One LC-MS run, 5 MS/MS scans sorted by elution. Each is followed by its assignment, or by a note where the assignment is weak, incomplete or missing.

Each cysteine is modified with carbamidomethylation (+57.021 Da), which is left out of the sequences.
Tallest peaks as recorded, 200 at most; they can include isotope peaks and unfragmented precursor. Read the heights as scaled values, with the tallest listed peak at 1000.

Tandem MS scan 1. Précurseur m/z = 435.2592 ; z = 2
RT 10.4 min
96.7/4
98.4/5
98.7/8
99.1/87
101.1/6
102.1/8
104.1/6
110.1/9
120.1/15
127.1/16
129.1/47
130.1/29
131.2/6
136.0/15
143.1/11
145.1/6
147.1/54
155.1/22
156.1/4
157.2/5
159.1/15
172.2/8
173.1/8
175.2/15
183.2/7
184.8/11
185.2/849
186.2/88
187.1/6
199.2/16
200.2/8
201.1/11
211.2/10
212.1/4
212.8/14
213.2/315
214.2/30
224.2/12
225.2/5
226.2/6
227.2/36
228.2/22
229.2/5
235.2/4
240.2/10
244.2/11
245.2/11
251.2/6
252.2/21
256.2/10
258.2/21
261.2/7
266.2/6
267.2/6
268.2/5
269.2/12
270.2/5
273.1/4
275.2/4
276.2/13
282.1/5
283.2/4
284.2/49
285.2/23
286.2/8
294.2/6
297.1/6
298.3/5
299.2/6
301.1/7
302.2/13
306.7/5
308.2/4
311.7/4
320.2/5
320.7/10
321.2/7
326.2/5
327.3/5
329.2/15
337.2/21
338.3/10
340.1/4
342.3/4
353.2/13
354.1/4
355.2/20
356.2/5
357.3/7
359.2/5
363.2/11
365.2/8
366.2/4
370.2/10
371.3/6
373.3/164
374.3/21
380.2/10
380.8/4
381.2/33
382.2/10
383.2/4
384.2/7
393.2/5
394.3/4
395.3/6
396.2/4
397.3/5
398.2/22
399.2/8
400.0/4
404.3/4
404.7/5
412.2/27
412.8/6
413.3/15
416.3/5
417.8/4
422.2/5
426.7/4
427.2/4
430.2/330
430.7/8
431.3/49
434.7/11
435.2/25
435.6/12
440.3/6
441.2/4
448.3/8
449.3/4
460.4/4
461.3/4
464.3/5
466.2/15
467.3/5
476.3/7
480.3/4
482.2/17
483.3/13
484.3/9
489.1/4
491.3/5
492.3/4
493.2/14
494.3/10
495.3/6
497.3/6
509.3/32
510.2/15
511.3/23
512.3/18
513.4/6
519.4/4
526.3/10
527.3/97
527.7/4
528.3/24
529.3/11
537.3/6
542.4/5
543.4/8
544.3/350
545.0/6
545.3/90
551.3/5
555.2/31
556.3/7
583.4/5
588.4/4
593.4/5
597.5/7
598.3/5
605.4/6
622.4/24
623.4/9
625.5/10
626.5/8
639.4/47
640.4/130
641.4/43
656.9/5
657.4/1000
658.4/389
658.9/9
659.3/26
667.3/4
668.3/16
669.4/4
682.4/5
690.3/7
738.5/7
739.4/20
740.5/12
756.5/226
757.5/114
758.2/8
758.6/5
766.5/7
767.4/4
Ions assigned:
* 147.1 = y1
* 373.3 = y3
* 430.2 = y4
* 544.3 = y5
* 657.4 = y6
* 756.5 = y7
* 213.2 = b2
* 129.1 = y1-H2O
* 258.2 = y2-H2O
* 527.3 = y5-NH3
* 639.4 = y6-H2O
* 640.4 = y6-NH3
* 739.4 = y7-NH3
* 185.2 = a2
* 374.3 = y3+i
* 641.4 = y6-NH3+i
* 658.4 = y6+i
* 740.5 = y7-NH3+i
* 757.5 = y7+i
Sequences that fit: {"LVINGPEK": "99%"}

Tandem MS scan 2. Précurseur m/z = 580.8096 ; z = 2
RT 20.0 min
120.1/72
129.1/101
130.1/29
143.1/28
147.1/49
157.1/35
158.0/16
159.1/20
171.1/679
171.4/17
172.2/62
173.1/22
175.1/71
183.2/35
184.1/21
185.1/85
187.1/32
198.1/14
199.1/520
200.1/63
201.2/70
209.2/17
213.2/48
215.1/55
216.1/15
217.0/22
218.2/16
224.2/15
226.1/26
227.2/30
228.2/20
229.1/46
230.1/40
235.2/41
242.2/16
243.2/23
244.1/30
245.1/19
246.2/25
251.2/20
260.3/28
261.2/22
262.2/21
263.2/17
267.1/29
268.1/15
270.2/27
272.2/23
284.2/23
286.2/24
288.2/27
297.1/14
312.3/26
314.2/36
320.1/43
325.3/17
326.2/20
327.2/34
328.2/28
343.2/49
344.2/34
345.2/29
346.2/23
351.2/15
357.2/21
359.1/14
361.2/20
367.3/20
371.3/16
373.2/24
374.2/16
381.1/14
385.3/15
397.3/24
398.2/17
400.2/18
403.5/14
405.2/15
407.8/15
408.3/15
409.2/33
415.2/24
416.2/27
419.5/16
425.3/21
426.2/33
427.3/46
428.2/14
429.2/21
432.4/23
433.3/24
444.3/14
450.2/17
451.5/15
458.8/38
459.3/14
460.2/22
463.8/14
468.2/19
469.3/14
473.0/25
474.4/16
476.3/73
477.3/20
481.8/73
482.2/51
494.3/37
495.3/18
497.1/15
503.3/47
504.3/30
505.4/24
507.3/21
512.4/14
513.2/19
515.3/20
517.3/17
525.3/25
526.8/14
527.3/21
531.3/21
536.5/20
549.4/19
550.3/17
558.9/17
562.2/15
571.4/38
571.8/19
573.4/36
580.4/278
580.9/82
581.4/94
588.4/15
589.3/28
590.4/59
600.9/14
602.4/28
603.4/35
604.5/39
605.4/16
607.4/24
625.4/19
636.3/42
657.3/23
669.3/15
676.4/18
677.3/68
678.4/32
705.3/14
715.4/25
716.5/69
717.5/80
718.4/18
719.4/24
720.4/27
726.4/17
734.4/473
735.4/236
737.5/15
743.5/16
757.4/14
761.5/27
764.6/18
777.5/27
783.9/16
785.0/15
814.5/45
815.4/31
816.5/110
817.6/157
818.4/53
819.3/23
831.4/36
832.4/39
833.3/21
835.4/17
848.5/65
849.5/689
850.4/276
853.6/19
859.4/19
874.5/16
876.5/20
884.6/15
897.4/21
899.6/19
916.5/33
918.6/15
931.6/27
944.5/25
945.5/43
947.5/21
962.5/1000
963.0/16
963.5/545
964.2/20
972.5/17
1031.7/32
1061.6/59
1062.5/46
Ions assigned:
* 147.1 = y1
* 476.3 = y4
* 734.4 = y6
* 962.5 = y8
* 1061.6 = y9
* 199.1 = b2
* 314.2 = b3
* 427.3 = b4
* 814.5 = b7
* 129.1 = y1-H2O
* 717.5 = y6-NH3
* 409.2 = b4-H2O
* 171.1 = a2
* 286.2 = a3
* 428.2 = b4+i
* 477.3 = y4+i
* 718.4 = y6-NH3+i
* 735.4 = y6+i
* 1062.5 = y9+i
Sequences that fit: {"VVDIEEEISK": "75%", "VVIDEEEISK": "20%"}

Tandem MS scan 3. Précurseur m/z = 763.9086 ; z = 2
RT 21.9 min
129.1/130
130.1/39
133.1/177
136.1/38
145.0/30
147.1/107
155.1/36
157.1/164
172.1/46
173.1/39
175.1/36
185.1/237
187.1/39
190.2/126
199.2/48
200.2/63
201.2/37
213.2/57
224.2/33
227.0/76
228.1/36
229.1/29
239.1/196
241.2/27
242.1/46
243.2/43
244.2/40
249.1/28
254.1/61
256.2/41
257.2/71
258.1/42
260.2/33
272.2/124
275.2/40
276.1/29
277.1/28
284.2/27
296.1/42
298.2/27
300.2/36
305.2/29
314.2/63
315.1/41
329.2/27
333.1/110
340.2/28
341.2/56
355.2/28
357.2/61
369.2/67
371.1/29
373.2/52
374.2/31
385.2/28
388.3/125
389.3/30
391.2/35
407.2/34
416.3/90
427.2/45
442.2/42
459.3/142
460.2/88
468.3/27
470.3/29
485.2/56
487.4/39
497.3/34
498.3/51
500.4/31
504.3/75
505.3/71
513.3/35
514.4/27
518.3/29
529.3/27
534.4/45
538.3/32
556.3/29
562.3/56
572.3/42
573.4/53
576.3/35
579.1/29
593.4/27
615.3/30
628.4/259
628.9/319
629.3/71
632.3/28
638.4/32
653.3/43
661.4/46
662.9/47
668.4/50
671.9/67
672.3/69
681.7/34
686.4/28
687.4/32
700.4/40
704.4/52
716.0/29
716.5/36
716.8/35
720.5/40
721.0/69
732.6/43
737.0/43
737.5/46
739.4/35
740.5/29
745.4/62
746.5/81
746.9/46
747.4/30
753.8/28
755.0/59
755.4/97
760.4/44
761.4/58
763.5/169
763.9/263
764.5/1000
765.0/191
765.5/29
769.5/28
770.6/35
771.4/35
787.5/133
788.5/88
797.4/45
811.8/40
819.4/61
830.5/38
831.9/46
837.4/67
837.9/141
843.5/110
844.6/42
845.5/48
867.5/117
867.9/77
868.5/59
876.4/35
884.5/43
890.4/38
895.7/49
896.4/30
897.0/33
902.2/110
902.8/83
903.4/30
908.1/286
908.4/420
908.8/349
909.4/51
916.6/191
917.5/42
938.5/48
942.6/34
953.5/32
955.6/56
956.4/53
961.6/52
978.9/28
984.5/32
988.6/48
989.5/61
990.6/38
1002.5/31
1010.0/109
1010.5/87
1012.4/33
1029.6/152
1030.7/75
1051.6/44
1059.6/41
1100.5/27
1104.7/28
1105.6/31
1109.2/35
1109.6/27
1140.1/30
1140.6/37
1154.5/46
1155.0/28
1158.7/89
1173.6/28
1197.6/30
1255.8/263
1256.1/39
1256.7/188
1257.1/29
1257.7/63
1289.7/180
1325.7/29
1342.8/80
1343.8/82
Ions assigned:
* 147.1 = y1
* 275.2 = y2
* 388.3 = y3
* 459.3 = y4
* 572.3 = y5
* 700.4 = y6
* 787.5 = y7
* 916.6 = y8
* 1029.6 = y9
* 1158.7 = y10
* 1255.8 = y11
* 628.4 = y11^2
* 1342.8 = y12
* 185.1 = b2
* 272.2 = b3
* 369.2 = b4
* 498.3 = b5
* 129.1 = y1-H2O
* 257.2 = y2-H2O
* 769.5 = y7-H2O
* 1325.7 = y12-NH3
* 254.1 = b3-H2O
* 593.4 = b6-H2O
* 938.5 = b9-NH3
* 157.1 = a2
* 341.2 = a4
* 470.3 = a5
* 755.0 = p-H2O^2
* 389.3 = y3+i
* 788.5 = y7+i
* 917.5 = y8+i
* 1030.7 = y9+i
* 1343.8 = y12+i
Sequences that fit: {"SPSPELESQLALQK": "99%"}

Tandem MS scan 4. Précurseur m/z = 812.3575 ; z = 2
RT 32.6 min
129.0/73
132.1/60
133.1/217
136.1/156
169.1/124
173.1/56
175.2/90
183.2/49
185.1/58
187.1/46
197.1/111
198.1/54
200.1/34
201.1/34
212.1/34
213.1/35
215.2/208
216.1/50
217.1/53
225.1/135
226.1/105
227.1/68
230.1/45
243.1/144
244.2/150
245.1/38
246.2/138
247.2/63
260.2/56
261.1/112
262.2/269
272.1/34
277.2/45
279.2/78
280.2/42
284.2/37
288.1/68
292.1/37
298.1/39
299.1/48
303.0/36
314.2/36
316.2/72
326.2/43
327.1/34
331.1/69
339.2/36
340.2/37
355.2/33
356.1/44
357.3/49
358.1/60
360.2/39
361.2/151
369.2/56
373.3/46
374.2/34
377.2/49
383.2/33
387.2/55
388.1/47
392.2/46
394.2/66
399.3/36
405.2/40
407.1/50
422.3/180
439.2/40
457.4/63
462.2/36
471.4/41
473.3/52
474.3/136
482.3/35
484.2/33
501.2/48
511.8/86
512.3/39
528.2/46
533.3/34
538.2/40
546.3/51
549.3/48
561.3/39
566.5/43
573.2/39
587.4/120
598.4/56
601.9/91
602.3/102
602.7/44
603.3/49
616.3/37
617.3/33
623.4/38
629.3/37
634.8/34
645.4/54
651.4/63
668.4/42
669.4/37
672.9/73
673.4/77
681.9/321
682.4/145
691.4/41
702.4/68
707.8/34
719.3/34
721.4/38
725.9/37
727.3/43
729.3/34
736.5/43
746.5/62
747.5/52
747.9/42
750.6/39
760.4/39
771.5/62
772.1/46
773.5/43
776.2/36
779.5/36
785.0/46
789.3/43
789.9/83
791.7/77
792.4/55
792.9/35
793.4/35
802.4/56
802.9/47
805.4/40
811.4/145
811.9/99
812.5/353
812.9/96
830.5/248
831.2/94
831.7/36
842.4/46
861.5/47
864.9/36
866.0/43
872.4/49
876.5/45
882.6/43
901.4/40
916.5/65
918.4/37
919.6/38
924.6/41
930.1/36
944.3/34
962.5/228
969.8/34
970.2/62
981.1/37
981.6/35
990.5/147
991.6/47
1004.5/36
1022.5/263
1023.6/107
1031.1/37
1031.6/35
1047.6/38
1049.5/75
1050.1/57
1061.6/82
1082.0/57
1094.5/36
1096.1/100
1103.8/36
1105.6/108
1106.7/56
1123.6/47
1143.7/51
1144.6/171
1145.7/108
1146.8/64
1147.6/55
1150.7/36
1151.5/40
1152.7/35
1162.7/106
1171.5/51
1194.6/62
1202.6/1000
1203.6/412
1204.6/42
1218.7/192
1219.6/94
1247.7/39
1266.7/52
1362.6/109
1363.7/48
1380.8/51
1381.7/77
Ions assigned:
* 175.2 = y1
* 361.2 = y2
* 474.3 = y3
* 587.4 = y4
* 702.4 = y5
* 773.5 = y6
* 830.5 = y7
* 990.5 = y8
* 1105.6 = y9
* 1202.6 = y10
* 601.9 = y10^2
* 1362.6 = y11
* 681.9 = y11^2
* 262.2 = b2
* 422.3 = b3
* 244.2 = b2-H2O
* 405.2 = b3-NH3
* 501.2 = b4-H2O
* 616.3 = b5-H2O
* 394.2 = a3
* 991.6 = y8+i
* 1106.7 = y9+i
* 1203.6 = y10+i
* 1363.7 = y11+i
Sequences that fit: {"FNCPDCGADLIWR": "99%"}

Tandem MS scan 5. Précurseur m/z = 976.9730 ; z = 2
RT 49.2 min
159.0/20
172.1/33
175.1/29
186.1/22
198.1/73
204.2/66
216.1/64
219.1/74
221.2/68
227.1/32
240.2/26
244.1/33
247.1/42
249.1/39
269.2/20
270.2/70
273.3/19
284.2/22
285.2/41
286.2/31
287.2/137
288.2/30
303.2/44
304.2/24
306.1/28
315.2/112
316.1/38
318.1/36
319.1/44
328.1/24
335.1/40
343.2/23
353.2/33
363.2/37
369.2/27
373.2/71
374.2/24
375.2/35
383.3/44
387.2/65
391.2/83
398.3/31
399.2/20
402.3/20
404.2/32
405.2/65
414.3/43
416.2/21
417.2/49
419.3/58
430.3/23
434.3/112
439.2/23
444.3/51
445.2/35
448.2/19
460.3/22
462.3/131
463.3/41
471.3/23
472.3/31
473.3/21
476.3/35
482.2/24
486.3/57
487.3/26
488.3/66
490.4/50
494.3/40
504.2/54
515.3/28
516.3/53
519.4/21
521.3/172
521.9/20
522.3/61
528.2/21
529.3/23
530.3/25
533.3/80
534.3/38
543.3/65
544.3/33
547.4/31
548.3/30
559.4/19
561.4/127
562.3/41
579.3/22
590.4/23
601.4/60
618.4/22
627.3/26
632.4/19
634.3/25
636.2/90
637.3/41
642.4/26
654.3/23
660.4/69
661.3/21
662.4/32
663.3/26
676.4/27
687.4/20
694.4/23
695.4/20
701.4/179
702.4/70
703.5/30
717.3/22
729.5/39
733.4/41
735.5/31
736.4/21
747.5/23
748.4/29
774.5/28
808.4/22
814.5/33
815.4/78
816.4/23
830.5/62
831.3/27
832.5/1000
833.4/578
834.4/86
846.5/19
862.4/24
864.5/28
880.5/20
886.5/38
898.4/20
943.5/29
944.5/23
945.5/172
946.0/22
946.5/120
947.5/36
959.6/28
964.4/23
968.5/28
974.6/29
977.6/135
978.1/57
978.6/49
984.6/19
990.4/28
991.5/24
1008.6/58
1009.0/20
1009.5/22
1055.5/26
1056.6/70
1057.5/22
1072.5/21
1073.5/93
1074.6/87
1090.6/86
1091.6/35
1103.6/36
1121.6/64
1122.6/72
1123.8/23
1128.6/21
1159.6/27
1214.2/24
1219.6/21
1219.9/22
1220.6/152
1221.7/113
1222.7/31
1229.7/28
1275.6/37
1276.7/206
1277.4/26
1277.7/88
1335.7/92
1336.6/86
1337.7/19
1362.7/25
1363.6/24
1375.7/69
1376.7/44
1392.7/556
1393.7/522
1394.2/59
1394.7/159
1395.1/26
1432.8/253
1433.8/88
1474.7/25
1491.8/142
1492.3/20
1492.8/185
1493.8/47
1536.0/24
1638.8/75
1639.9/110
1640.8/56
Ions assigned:
* 175.1 = y1
* 335.1 = y2
* 521.3 = y3
* 636.2 = y4
* 735.5 = y5
* 832.5 = y6
* 945.5 = y7
* 1073.5 = y8
* 1220.6 = y9
* 1335.7 = y10
* 1392.7 = y11
* 1491.8 = y12
* 1638.8 = y13
* 216.1 = b3
* 315.2 = b4
* 462.3 = b5
* 561.4 = b6
* 733.4 = b8
* 880.5 = b9
* 1008.6 = b10
* 1121.6 = b11
* 1432.8 = b14
* 504.2 = y3-NH3
* 717.3 = y5-H2O
* 815.4 = y6-NH3
* 1055.5 = y8-H2O
* 1056.6 = y8-NH3
* 1375.7 = y11-NH3
* 198.1 = b3-H2O
* 444.3 = b5-H2O
* 543.3 = b6-H2O
* 862.4 = b9-H2O
* 1103.6 = b11-H2O
* 287.2 = a4
* 434.3 = a5
* 533.3 = a6
* 590.4 = a7
* 463.3 = b5+i
* 562.3 = b6+i
* 637.3 = y4+i
* 816.4 = y6-NH3+i
* 833.4 = y6+i
* 1057.5 = y8-NH3+i
* 1221.7 = y9+i
* 1336.6 = y10+i
* 1376.7 = y11-NH3+i
* 1393.7 = y11+i
* 1433.8 = b14+i
Sequences that fit: {"ASGVFVGDFQIPVDWCR": "99%"}

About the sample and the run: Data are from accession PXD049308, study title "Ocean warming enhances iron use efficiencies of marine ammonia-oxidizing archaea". Sample from Nitrosopumilus maritimus SCM1. Sample conditions: strain: SCM1; material: whole cells; medium: trace metal clean medium with 1 mM ammonia. The proteins underwent trypsin digestion. These spectra were measured on Orbitrap Fusion. Low-resolution MS/MS; allow 0.5 m/z on fragment masses.